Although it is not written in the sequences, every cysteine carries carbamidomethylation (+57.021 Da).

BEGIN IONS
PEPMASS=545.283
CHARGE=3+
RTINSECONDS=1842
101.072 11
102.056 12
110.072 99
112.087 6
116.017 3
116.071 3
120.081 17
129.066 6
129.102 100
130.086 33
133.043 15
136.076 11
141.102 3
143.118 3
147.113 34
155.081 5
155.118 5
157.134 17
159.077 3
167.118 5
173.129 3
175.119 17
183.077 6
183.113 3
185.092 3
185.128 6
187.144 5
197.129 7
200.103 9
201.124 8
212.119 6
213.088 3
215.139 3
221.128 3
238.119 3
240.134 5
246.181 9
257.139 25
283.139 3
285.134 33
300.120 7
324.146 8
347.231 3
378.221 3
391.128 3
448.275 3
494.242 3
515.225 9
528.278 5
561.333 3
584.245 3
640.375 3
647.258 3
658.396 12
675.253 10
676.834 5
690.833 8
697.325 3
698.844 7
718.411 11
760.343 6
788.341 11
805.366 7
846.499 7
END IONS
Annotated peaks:
- 147.113: y1 +K
- 246.181: y2 +V
- 347.231: y3 +T
- 448.275: y4 +T
- 718.411: y7 +AQA
- 846.499: y8 +K
- 285.134: b2 +HF
- 515.225: b4 +TE
- 675.253: b5 +C
- 788.341: b6 +I
- 494.242: b8^2 +KA
- 129.102: y1-18
- 130.086: y1-17
- 257.139: a2
- 647.258: a5
- 760.343: a6
- 173.129: int. TV-28
- 183.113: int. TV-18
- 200.103: int. AQ
- 201.124: int. TV
- 391.128: int. TEC
- 101.072: Q immonium
- 102.056: E immonium
- 110.072: H immonium
- 120.081: F immonium
- 133.043: C(cam) immonium
Sequence: HFTECIKAQATTVK, confident
Elemental formula: C71H116N20O22S | Calculated mass: 1632.8294 Da | Bonds covered: 10 of 13 | Protein: Baculoviral IAP repeat-containing protein 1 (NAIP, Q13075)

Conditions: The origin of the sample is Homo sapiens. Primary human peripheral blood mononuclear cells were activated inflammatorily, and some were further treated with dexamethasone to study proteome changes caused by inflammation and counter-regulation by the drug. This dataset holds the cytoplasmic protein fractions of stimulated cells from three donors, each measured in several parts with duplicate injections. Sample details: material: peripheral blood mononuclear cells; treatment: inflammatory stimulation; extract: cytoplasmic protein fraction; method: Q Exactive, shotgun LC-MS/MS. The protein sample was treated with trypsin for digestion. Fragmentation used: HCD.